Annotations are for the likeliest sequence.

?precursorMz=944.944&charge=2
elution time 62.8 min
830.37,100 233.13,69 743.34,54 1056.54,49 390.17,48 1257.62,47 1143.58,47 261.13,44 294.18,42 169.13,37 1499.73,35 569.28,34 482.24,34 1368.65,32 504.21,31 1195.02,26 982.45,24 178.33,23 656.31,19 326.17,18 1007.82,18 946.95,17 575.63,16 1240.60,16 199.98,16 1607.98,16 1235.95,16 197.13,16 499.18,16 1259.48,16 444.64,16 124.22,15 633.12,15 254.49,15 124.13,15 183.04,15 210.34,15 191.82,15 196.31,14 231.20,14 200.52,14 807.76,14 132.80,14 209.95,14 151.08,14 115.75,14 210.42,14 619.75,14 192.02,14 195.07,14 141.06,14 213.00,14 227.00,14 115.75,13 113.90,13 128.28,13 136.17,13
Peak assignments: y2 at 294.18, y4 at 482.24, y5 at 569.28, y6 at 656.31, y7 at 743.34, y8 at 830.37, y10 at 1056.54, y11 at 1143.58, y12 at 1257.62, y14 at 1499.73, b2 at 261.13, b3 at 390.17, b4 at 504.21, y12-NH3 at 1240.60, y13-NH3 at 1368.65, b2-CH4SO at 197.13, b3-CH4SO at 326.17, a2 at 233.13
Call: M(ox)LENQNSLLSSSSGMFK (prob. 99%)
PTMs: oxidation on M1; Neutral mass: 1887.873 Da; Residues whose order the peaks leave open: M1-L2, G14-M15, F16-K17

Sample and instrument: Derived from Homo sapiens. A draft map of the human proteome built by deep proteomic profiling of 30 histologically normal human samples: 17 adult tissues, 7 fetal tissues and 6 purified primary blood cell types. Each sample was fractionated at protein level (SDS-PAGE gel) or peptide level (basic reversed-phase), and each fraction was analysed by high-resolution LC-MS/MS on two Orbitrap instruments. Sample details: clinical group: histologically normal; time: adult; material: pancreas; extract: basic reversed-phase peptide fractionation; method: basic reversed-phase fractionation, LTQ Orbitrap Elite; fraction: 22. The protease here was trypsin. The experiment used HCD for fragmentation.